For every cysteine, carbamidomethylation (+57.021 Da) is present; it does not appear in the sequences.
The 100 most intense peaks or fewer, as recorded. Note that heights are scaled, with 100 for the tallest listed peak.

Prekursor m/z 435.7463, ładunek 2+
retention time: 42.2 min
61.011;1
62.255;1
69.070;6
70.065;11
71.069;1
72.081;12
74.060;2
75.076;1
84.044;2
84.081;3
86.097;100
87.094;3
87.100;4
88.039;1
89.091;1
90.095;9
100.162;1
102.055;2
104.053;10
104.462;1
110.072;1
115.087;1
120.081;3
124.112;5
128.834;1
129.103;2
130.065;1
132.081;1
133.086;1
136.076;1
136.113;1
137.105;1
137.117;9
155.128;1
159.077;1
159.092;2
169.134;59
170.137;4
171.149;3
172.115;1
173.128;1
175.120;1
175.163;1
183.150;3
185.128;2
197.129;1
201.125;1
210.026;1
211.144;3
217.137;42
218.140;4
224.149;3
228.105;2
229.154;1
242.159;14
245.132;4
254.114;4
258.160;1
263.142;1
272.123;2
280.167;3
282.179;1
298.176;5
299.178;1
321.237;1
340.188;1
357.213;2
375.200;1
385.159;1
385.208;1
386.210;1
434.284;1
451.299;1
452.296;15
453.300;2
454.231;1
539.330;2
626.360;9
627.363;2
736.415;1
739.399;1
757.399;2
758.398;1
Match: IMSSPLSK[Label:13C(6)15N(2)]
Estimated confidence: 0.99
Chemical formula: C31[13C]6H67N7[15N]2O12S | Calculated monoisotopic mass: 869.4772 Da | Mass error: +1.0 ppm | Precursor neutral mass: 869.478 Da
Marked peaks: 86.097 -> imm(L/I), 217.137 -> a(2), 452.296 -> y(4), 242.159 -> y(2), 70.065 -> imm(P), 104.053 -> imm(M), 626.360 -> y(6), 137.117 -> y(1)-H2O, 298.176 -> internal-SPL, 254.114 -> internal-SSP-H2O, 87.100 -> imm(L/I) 13C, 245.132 -> b(2), 218.140 -> a(2) 13C, 211.144 -> internal-PL, 224.149 -> y(2)-H2O, 183.150 -> internal-PL-CO, 280.167 -> internal-SPL-H2O, 627.363 -> y(6) 13C, 272.123 -> internal-SSP, 757.399 -> y(7), 453.300 -> y(4) 13C, 539.330 -> y(5), 155.128 -> y(1), 434.284 -> y(4)-H2O, 385.208 -> internal-SSPL, 201.125 -> internal-LS, 299.178 -> internal-SPL 13C, 758.398 -> y(7) 13C, 173.128 -> internal-LS-CO, 71.069 -> imm(P) 13C

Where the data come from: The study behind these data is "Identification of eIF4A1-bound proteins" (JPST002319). Organism(s): Homo sapiens. Recorded for this sample: strain: HEK293; material: cells; extract: streptavidin pulldown; silac mix: light naive cells vs heavy SBP-tagged eIF4A1-expressing cells. Digestion enzyme: trypsin. The measurements were made on Q Exactive.